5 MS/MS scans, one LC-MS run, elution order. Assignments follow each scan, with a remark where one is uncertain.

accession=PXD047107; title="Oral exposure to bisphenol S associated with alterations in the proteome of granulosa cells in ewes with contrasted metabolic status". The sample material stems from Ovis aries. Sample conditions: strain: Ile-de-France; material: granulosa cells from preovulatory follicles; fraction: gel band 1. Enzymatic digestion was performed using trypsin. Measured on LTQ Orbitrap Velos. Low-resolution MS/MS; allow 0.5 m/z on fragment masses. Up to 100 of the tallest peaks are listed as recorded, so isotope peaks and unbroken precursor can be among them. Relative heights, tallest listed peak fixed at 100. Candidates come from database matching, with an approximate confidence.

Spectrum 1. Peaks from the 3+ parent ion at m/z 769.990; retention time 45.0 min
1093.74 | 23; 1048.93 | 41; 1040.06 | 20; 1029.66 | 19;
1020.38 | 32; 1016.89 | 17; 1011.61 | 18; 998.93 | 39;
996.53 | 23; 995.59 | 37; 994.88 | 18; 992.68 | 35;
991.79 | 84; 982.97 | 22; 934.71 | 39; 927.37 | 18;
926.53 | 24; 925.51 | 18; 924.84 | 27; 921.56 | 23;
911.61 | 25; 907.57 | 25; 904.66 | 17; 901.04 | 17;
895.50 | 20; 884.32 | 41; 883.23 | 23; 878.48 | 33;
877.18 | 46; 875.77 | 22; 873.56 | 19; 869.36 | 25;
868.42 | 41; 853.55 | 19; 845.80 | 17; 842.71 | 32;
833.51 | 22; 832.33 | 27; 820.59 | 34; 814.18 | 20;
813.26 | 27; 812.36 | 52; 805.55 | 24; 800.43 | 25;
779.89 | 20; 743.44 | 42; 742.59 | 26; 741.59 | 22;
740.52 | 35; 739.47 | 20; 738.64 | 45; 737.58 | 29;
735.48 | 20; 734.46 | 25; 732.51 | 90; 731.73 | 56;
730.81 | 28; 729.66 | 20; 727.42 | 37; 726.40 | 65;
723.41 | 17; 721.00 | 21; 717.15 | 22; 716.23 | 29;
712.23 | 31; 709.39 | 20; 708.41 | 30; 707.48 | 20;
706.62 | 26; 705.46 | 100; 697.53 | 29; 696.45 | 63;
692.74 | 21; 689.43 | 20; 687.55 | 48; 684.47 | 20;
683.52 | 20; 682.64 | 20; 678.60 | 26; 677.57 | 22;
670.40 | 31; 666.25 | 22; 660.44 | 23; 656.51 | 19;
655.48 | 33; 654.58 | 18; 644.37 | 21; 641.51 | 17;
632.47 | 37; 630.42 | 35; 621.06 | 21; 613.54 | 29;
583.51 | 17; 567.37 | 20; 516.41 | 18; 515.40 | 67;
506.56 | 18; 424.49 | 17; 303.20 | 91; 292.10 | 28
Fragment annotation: 303.20 = y2 | 991.79 = y16^2 | 515.40 = y4 | 812.36 = y13^2 | 877.18 = y14^2 | 1048.93 = y17^2 | 934.71 = y15^2 | 995.59 = y8 | 630.42 = y5 | 678.60 = y10^2 | 996.53 = y8 isotope | 516.41 = y4 isotope
Best hit: NPDNDENGPWC[+71.0371]YTTDPDKR
P(correct): 0.70
Measured neutral mass: 2306.948 Da

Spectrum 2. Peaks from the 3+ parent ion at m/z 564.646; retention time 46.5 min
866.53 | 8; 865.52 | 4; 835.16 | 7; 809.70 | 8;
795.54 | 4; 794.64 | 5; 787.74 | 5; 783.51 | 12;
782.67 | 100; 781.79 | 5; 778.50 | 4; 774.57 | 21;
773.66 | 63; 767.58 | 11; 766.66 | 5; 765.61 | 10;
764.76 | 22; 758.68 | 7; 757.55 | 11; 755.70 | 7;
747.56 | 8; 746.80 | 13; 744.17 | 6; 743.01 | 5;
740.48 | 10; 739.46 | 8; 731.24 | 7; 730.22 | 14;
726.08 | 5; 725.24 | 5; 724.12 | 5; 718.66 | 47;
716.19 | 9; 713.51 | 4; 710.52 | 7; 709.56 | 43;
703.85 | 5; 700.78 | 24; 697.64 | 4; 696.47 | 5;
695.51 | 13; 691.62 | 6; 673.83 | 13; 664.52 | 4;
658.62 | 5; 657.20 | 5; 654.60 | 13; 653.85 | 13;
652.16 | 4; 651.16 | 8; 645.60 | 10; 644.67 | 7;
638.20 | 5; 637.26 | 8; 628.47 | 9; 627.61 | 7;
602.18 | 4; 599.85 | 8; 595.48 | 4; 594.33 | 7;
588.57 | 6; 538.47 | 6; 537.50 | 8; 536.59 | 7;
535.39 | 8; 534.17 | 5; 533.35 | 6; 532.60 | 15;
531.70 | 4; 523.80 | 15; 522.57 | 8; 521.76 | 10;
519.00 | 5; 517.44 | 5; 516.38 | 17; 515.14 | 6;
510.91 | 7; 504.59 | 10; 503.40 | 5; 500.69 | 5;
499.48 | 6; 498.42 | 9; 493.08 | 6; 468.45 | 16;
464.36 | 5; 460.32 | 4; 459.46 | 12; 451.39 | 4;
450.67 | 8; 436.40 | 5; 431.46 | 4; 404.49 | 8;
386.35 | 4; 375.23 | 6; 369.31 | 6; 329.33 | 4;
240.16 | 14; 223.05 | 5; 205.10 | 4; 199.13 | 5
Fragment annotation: 782.67 = y13^2 | 773.66 = b13^2 | 718.66 = y12^2 | 709.56 = y12-18^2 | 730.22 = b12^2 | 240.16 = b2-17 | 653.85 = y11^2 | 673.83 = b11^2 | 504.59 = b8^2 | 628.47 = b5 | 386.35 = b3
Best hit: KKELEEIVQPIISK plus a calcium ion in place of two protons (+37.947 Da), site not determined
P(correct): 0.90
Protein's organism: Ovis aries | Measured neutral mass: 1690.916 Da

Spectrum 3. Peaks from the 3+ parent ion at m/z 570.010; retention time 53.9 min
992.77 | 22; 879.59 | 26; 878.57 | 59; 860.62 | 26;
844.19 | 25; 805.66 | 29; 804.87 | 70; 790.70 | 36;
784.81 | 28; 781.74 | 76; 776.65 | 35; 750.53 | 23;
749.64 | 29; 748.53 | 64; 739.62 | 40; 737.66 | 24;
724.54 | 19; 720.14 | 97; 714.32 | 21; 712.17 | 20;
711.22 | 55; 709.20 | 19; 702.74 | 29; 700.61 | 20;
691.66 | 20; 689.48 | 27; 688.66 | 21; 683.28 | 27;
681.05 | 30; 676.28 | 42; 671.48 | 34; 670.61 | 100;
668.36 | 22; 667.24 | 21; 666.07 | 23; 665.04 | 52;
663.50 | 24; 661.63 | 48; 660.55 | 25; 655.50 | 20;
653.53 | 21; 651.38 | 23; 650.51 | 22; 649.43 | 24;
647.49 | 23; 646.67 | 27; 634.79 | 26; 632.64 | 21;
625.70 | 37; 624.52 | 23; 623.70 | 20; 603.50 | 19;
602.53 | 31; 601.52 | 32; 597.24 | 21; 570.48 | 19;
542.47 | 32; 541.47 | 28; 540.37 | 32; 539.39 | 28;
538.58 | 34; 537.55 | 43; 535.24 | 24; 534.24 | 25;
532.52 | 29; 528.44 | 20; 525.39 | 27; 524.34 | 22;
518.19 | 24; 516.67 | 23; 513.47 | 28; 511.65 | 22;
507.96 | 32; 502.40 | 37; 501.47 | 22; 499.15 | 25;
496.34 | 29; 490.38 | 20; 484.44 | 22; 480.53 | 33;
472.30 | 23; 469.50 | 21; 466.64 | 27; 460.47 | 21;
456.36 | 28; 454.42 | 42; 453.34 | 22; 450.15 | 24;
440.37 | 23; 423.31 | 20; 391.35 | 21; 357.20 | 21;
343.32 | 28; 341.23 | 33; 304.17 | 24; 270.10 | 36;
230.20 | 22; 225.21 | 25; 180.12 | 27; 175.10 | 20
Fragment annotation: 670.61 = y12^2 | 720.14 = y13^2 | 781.74 = b15^2 | 804.87 = y15^2 | 748.53 = y6 | 676.28 = b7 | 502.40 = y4 | 270.10 = b3 | 776.65 = y14^2 | 601.52 = y5 | 749.64 = y6 isotope | 660.55 = b13^2 | 440.37 = b5
Best hit: VGLVAVDKGVFVLNKK, carrying a sodium ion in place of a proton (+21.982 Da) at an undetermined site
P(correct): 0.90
Measured neutral mass: 1707.008 Da

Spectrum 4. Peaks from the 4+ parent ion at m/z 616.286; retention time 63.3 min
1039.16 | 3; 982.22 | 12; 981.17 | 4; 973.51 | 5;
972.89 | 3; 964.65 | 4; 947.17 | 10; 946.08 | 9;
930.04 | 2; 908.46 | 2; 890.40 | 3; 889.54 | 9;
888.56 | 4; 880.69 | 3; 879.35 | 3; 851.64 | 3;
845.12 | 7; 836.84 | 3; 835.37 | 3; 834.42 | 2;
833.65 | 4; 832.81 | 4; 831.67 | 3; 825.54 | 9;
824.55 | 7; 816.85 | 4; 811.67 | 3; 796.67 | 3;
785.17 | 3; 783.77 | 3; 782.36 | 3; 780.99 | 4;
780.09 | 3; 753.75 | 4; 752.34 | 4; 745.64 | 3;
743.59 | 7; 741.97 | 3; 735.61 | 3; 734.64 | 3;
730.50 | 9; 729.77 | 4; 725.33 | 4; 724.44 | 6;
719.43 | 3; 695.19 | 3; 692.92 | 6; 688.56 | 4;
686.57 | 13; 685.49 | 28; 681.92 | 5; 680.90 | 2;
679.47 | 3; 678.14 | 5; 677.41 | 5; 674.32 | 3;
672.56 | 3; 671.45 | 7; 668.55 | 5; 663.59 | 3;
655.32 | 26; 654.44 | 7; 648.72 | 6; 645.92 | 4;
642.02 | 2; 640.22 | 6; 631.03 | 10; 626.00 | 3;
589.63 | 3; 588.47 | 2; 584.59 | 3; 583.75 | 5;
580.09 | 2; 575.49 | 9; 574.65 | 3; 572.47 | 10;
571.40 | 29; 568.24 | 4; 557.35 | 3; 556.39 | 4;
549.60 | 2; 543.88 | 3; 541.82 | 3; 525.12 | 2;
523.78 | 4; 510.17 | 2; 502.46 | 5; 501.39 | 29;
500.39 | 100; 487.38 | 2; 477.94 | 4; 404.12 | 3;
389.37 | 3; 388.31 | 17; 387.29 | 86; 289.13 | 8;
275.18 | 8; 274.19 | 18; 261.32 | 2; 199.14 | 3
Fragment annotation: 500.39 = y4 | 387.29 = y3 | 501.39 = y4 isotope | 571.40 = y5 | 685.49 = y6 | 655.32 = y11^2 or b16^3 | 274.19 = y2 | 388.31 = y3 isotope | 686.57 = y6 isotope | 982.22 = b16^2 | 572.47 = y5 isotope | 889.54 = b14^2 | 730.50 = b18^3 or y18^3 | 825.54 = b13^2 | 404.12 = b3
Best hit: NC[+57.0215]ELFEKHGEYGFQNALIVR + a calcium ion in place of two protons (+37.947 Da) (site open)
P(correct): 0.90
Measured neutral mass: 2461.115 Da

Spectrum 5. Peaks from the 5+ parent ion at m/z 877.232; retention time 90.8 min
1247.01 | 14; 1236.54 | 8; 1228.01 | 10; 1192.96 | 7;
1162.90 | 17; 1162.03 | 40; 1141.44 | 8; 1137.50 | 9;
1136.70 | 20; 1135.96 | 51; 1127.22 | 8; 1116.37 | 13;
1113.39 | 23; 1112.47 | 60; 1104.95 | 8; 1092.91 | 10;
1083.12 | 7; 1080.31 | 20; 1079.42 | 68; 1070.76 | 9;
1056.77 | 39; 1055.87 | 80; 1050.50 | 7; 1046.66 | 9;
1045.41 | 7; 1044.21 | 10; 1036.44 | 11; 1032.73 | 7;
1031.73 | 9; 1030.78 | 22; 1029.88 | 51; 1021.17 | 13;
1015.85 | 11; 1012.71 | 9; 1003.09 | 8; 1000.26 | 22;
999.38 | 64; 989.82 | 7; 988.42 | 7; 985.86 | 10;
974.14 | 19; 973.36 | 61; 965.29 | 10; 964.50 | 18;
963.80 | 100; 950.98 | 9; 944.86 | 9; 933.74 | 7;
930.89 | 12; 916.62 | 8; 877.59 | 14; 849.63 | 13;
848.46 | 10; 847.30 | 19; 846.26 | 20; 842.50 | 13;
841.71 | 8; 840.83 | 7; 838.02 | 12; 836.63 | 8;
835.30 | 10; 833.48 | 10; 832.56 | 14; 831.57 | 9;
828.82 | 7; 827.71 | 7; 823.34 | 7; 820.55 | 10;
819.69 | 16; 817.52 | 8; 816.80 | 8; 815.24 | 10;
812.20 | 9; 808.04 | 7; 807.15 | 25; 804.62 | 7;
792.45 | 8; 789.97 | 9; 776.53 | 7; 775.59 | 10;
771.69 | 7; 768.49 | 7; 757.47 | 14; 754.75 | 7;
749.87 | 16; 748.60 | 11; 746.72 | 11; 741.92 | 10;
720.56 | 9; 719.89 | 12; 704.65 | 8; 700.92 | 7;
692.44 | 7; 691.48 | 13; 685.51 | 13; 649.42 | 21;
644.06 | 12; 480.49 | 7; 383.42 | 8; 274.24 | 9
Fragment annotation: 963.80 = y15^2 | 1055.87 = y17^2 | 1079.42 = b19^2 | 999.38 = y16^2 | 973.36 = b17^2 | 1112.47 = y18^2 | 1135.96 = b20^2 | 1029.88 = b18^2 | 1162.03 = y19^2 | 749.87 = b13^2 | 1247.01 = y21^2 | 685.51 = b12^2 | 1127.22 = b20-18^2 | 383.42 = y3 | 1141.44 = y9-18 | 823.34 = b7-18 | 700.92 = y11^2
Best hit: SEIAHRFNDLGEEN[+0.9840]FQGLVLIAFSQYLQQC[+57.0215]PFDEHVK picked at isotope +2
P(correct): 0.55
Alternatives: SEIAHRFNDLGEENFQ[+0.9840]GLVLIAFSQYLQQC[+57.0215]PFDEHVK picked at isotope +2 [0.10]; SEIAHRFN[+0.9840]DLGEENFQGLVLIAFSQYLQQC[+57.0215]PFDEHVK picked at isotope +2 [0.05]; SEIAHRFNDLGEENFQGLVLIAFSQYLQQC[+57.0215]PFDEHVK picked at isotope +3 [0.05]
Deamidation and a 13C precursor both add about 1 Da.
Measured neutral mass: 4381.124 Da (M+2 peak)